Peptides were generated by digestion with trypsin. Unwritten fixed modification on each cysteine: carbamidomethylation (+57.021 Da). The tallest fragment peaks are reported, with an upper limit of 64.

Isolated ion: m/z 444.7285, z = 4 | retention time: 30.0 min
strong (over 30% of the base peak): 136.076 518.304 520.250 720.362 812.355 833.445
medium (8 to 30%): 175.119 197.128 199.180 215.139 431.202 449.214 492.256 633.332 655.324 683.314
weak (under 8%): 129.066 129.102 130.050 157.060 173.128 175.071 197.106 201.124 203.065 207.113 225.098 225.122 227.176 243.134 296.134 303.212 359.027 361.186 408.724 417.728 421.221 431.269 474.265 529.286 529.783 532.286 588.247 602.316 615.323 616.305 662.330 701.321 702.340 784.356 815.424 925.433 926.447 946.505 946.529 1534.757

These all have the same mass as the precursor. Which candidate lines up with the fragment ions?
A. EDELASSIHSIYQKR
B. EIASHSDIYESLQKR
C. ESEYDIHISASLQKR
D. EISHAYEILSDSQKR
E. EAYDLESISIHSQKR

D, that is, EISHAYEILSDSQKR.

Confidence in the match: 99%
Assignments:
- 136.076: immonium Y
- 173.128: int. IS-CO
- 175.071: int. SD-CO
- 175.119: y1
- 199.180: int. IL-CO
- 201.124: int. IS
- 203.065: int. SD
- 215.139: a2
- 225.098: int. SH
- 225.122: b2-H2O
- 227.176: int. IL
- 243.134: b2
- 296.134: int. SHA
- 303.212: y2
- 431.269: y3
- 449.214: b4-H2O
- 518.304: y4
- 520.250: b5-H2O
- 529.286: y9-H2O++
- 529.783: y9-NH3++
- 615.323: y5-H2O
- 616.305: y5-NH3
- 633.332: y5
- 683.314: b6-H2O
- 701.321: b6
- 702.340: y6-H2O
- 720.362: y6
- 812.355: b7-H2O
- 815.424: y7-H2O
- 833.445: y7
- 925.433: b8-H2O
- 946.529: y8